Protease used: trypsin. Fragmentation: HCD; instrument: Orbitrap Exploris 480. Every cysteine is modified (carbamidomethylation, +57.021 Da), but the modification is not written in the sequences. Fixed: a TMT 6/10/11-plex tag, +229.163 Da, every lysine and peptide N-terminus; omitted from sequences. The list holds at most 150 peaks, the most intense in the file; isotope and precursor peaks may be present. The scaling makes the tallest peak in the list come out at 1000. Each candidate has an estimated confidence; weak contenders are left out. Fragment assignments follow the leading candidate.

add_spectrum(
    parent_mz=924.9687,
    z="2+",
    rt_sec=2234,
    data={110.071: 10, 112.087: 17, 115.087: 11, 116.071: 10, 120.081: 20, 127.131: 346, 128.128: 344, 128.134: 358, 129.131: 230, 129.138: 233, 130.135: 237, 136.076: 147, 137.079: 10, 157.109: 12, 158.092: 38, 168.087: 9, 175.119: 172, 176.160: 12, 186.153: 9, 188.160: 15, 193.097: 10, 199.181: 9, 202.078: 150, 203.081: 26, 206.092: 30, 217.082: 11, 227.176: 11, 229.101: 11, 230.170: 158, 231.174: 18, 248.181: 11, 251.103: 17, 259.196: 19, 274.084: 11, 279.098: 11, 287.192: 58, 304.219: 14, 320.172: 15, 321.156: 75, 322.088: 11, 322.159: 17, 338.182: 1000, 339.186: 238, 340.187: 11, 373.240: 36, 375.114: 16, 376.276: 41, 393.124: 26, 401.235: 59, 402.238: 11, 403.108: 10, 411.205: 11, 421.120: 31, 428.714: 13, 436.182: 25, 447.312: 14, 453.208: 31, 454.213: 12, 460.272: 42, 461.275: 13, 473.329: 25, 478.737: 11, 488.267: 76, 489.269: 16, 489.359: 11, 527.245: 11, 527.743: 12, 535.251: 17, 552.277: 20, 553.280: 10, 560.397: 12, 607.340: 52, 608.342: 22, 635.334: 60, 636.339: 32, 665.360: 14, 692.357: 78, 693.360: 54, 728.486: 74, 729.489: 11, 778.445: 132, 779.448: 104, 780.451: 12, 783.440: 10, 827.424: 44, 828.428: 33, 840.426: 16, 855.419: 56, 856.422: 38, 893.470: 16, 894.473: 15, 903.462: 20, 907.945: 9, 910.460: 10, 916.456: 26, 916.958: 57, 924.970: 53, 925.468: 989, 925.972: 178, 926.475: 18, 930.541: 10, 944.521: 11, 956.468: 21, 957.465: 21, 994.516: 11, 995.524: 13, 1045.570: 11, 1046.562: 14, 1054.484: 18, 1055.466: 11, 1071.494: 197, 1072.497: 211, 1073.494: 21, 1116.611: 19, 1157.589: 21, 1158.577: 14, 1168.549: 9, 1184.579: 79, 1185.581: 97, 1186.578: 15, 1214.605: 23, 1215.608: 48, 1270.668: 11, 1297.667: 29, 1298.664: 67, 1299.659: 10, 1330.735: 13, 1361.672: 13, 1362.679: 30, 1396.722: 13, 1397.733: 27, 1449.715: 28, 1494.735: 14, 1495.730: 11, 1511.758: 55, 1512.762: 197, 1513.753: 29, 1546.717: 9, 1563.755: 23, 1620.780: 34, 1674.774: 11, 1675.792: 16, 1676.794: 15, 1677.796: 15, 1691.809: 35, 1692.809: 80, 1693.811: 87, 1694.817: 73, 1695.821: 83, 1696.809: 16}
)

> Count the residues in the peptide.
Residue count: 14.

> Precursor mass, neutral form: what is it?
By the relation M = (m/z − 1.00728) × 2, M is 1847.923 Da.

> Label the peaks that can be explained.
175.119 (y1); 338.182 (y2); 453.208 (y3); 552.277 (y4); 665.360 (y5); 778.445 (y6); 893.470 (y7); 994.516 (y8); 1157.589 (y9); 1214.605 (y10); 1361.672 (y11); 287.192 (b1); 401.235 (b2); 488.267 (b3); 635.334 (b4); 692.357 (b5); 855.419 (b6); 956.468 (b7); 1071.494 (b8); 1184.579 (b9); 1297.667 (b10); 1396.722 (b11); 1511.758 (b12); 157.109 (y1-H2O); 158.092 (y1-NH3); 320.172 (y2-H2O); 321.156 (y2-NH3); 436.182 (y3-NH3); 535.251 (y4-NH3); 1494.735 (b12-NH3); 259.196 (a1); 373.240 (a2); 460.272 (a3); 607.340 (a4); 827.424 (a6); 916.456 (prec-NH3^2); 924.970 (prec^2); 199.181 (int(LI-CO)); 217.082 (int(TD)); 227.176 (int(LI)); 251.103 (int(DY-CO)); 279.098 (int(DY)); 112.087 (Imm-R-NH3); 120.081 (Imm-F); 136.076 (Imm-Y); 230.170 (intact tag); 127.131 (tag reporter); 128.128 (tag reporter); 128.134 (tag reporter); 129.131 (tag reporter); 129.138 (tag reporter); 130.135 (tag reporter); 137.079 (Imm-Y isotope); 231.174 (intact tag isotope); 322.159 (y2-NH3 isotope); 339.186 (y2 isotope); 340.187 (y2 2nd isotope); 402.238 (b2 isotope); 454.213 (y3 isotope); 461.275 (a3 isotope); 489.269 (b3 isotope); 553.280 (y4 isotope); 608.342 (a4 isotope); 636.339 (b4 isotope); 693.360 (b5 isotope); 779.448 (y6 isotope); 780.451 (y6 2nd isotope); 828.428 (a6 isotope); 856.422 (b6 isotope); 894.473 (y7 isotope); 916.958 (prec-NH3^2 isotope); 957.465 (b7 isotope); 995.524 (y8 isotope); 1072.497 (b8 isotope); 1073.494 (b8 2nd isotope); 1185.581 (b9 isotope); 1186.578 (b9 2nd isotope); 1495.730 (b12-NH3 isotope)

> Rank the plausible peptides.
  GNSFGYTDLIVDYR | 99%

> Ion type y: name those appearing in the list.
y1, y2, y3, y4, y5, y6, y7, y8, y9, y10 and y11.

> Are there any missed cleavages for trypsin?
The peptide contains none.